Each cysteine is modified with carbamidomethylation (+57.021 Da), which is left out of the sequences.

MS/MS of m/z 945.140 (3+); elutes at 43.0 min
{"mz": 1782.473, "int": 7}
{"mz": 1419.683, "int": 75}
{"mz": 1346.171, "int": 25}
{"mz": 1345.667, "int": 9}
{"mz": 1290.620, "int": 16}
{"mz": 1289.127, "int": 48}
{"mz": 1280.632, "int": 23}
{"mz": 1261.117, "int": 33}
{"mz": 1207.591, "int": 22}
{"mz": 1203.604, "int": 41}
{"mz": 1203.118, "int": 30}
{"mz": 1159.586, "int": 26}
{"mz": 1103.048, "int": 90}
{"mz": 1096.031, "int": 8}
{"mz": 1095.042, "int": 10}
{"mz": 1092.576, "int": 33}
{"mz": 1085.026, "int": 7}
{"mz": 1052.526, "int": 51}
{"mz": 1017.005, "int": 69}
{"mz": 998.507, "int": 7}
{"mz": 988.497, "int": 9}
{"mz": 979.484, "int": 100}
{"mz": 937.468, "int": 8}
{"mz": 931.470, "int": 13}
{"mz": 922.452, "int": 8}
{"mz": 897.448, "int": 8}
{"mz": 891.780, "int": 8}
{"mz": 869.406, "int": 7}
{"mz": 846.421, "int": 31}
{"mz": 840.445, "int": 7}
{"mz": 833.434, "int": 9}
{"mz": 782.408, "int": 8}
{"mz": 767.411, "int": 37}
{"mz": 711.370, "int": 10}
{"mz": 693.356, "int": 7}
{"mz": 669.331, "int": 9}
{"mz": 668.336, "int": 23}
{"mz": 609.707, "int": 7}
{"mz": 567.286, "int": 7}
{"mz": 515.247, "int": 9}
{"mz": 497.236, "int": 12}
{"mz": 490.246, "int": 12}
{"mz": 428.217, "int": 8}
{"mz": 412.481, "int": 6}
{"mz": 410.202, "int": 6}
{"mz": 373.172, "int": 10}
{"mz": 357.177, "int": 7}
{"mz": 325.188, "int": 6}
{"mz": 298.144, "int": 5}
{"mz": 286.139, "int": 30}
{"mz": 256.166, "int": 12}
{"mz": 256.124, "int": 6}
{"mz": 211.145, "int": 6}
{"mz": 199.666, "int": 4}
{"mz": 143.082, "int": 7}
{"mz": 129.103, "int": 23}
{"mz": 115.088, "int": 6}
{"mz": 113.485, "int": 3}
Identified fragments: {"567.286": "y4", "668.336": "y5 +T", "767.411": "y6 +V", "979.484": "y8 +PD", "490.246": "y8 2+", "1092.576": "y9 +L", "1207.591": "y10 +D", "1419.683": "y12 +PD", "846.421": "y15 2+ +GSK", "931.470": "y17 2+ +GI", "988.497": "y18 2+ +N", "1017.005": "y19 2+ +G", "1052.526": "y20 2+ +A", "1103.048": "y21 2+ +T", "1159.586": "y22 2+ +L", "1203.118": "y23 2+ +S", "1289.127": "y25 2+ +GD", "1345.667": "y26 2+ +L", "897.448": "y26 3+", "143.082": "b2 +AA", "256.166": "b3 +L", "428.217": "b5 +GD", "515.247": "b6 +S", "922.452": "y17-H2O 2+", "1280.632": "y25-NH3 2+", "410.202": "b5-H2O", "497.236": "b6-H2O", "711.370": "b8-H2O", "782.408": "b9-H2O", "115.088": "a2", "211.145": "internal LP", "286.139": "internal LGD", "357.177": "internal ALGD", "373.172": "internal LGDS", "1346.171": "y26 2+ isotope"}
Matches:
* AALGDSLTAGNGIGSKPDDLPDVTTQYR selected as M+1 (prob. 90%)
Modifications: none | Monoisotopic mass: 2831.3937 Da | Bond coverage: 17 of 27 | Protein match: Phospholipase B1, membrane-associated (PLB1, Q6P1J6) | Species: Homo sapiens

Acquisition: The sample was sourced from Homo sapiens. Note that fragmentation was by HCD.